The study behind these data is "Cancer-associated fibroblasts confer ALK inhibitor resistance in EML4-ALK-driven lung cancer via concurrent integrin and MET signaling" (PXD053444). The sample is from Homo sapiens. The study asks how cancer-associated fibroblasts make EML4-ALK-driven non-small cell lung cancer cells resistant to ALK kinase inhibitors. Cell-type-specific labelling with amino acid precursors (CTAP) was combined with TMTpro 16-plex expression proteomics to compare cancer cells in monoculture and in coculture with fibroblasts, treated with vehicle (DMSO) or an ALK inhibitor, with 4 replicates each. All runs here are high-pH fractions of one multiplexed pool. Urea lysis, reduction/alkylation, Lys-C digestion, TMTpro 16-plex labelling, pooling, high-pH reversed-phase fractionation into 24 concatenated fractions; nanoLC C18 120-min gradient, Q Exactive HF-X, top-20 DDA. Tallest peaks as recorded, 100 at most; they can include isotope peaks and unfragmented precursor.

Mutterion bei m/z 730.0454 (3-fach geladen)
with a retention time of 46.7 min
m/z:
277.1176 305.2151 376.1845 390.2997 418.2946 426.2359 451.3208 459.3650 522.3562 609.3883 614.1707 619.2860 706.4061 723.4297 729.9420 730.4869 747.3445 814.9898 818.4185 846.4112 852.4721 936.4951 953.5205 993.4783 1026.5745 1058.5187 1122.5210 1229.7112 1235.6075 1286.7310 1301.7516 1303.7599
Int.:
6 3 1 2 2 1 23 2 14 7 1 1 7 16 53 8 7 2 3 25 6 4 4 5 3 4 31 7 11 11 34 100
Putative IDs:
1) M(+15.99)SREVQVFEITENSAK(+304.21) (0.99)
Calculated monoisotopic mass: 2187.1166 Da | Bond coverage: 11 of 15 | Protein: Collagen alpha-3(VI) chain (COL6A3, P12111) | Protein positions: 2991-3006 | Protein's organism: Homo sapiens | Order not fixed by the main ion series: M1-V5
Ions assigned:
1122.5210: b9
846.4112: b7
451.3208: y1
723.4297: y4
522.3562: y2
1235.6075: b10
706.4061: y4-NH3
747.3445: b6
609.3883: y3
277.1176: FE internal
852.4721: y5
993.4783: b8
953.5205: y6
936.4951: y6-NH3
1058.5187: b9-CH4SO
818.4185: a7
305.2151: intact tag
376.1845: VFE internal
619.2860: b5